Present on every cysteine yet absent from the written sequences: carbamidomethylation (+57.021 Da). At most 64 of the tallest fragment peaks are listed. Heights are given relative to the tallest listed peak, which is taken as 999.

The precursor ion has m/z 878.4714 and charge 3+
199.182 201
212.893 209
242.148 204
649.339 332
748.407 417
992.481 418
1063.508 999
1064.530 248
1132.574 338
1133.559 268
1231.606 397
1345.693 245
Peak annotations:
649.339	y6
748.407	y7 +V
992.481	y9 +DE
1063.508	y10 +A
242.148	b2 +IQ
1132.574	b9
Peptide call: IQEVLDRYDVLLIADEVVNGFGR
Assignment confidence: 0.90
Monoisotopic mass: 2632.3861 Da
Share of listed intensity explained: 63%
Backbone bonds with an ion: 6 of 22
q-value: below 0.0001
Precursor neutral mass: 2632.392 Da

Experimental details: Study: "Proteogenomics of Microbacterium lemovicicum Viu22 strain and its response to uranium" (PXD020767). Sampled organism(s): Microbacterium sp. LEw-1055. Shotgun proteomics of the bacterium Microbacterium lemovicicum Viu22 exposed to 10 µM uranyl nitrate versus an untreated control, sampled at 30 min, 4 h and 24 h. Proteins were identified against a database derived from the strain's complete genome. The proteins underwent trypsin digestion. MS used: Q Exactive HF.